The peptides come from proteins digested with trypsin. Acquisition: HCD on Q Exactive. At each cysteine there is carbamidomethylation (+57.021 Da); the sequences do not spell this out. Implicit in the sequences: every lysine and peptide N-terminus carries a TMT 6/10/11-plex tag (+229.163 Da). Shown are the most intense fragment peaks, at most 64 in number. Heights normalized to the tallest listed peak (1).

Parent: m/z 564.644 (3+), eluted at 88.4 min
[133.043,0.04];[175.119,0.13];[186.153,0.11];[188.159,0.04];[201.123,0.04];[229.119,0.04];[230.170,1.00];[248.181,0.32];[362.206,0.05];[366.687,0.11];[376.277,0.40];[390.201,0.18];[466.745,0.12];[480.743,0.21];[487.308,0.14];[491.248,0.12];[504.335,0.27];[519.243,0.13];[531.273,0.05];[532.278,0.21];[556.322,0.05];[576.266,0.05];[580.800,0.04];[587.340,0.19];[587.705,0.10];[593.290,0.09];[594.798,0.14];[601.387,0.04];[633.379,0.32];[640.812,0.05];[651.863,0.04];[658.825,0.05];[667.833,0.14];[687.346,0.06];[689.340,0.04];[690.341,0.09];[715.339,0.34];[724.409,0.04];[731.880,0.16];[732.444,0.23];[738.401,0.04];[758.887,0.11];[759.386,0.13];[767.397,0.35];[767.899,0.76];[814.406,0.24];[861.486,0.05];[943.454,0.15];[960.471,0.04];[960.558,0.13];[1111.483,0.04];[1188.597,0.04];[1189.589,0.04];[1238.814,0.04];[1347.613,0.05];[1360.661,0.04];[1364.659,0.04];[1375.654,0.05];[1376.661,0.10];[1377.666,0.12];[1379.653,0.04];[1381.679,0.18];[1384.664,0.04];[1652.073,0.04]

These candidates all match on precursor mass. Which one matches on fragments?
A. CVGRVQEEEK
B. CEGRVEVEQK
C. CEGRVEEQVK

CEGRVEVEQK, labeled B. Counting the matched b and y ions gives 4 for A, 17 for B and 13 for C.

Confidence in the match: 0.99
Marked peaks:
m/z 230.17: intact tag
m/z 376.28: y1
m/z 715.34: b4-NH3
m/z 633.38: y3
m/z 504.34: y2
m/z 814.41: b5-NH3
m/z 732.44: y4
m/z 480.74: b6++
m/z 587.34: y8++
m/z 390.20: b1
m/z 943.45: b6-NH3
m/z 487.31: y2-NH3
m/z 594.80: b8++
m/z 960.56: y6
m/z 519.24: b2
m/z 491.25: a2
m/z 366.69: b4++
m/z 576.27: b3
m/z 861.49: y5
m/z 362.21: a1
m/z 658.83: b9++
m/z 651.86: y9++
m/z 201.12: int. VE-CO
m/z 1188.60: b8
m/z 960.47: b6
m/z 133.04: C(cam) immonium
m/z 229.12: int. VE